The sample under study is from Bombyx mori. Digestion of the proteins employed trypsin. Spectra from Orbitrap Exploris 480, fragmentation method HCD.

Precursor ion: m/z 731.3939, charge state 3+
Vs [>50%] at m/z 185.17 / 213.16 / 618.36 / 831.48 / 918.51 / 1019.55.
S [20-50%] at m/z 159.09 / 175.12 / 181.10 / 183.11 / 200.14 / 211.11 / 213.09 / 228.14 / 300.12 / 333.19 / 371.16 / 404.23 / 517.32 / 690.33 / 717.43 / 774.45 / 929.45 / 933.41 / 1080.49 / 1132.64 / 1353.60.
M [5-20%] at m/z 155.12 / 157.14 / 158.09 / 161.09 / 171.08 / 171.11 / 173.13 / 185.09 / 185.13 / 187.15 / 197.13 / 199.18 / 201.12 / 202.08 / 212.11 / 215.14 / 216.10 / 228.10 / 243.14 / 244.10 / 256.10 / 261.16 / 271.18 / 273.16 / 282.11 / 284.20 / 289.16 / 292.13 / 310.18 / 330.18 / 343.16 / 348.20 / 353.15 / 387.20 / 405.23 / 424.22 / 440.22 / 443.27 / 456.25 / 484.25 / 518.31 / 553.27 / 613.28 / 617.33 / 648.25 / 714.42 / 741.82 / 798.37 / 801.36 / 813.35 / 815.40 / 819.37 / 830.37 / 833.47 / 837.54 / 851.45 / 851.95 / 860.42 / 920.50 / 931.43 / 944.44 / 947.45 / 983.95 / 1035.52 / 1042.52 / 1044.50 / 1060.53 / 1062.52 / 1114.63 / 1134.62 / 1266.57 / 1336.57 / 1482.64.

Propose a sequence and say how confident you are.
* IVAGFENESLLTSGGVTIAGTR | 0.99

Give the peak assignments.
- 157.14: int. IA-28
- 158.09: y1-17
- 171.11: int. VA
- 173.13: int. SL-28
- 175.12: y1
- 183.11: int. SL-18
- 185.13: int. IA
- 185.17: a2
- 187.15: int. LT-28
- 197.13: int. LT-18
- 201.12: int. SL
- 202.08: int. SGG
- 213.16: b2
- 215.14: int. LT
- 216.10: int. EN-28
- 244.10: int. EN
- 284.20: b3
- 333.19: y3
- 387.20: y4-17
- 404.23: y4
- 517.32: y5
- 617.33: b6
- 618.36: y6
- 717.43: y7
- 774.45: y8
- 831.48: y9
- 860.42: b8
- 918.51: y10
- 929.45: b9-18
- 947.45: b9
- 1019.55: y11
- 1042.52: b10-18
- 1060.53: b10
- 1114.63: y12-18
- 1132.64: y12
Apparently also in the isolation window: INPDSALESWFNEHENYK/3 at m/z 731.67, with b2 228.14, y2 310.18, y3 424.22, b4 440.22, y4 553.27, y5 690.33, y6 819.37, y7 933.41, y8 1080.49, y10 1353.60, y11 1482.64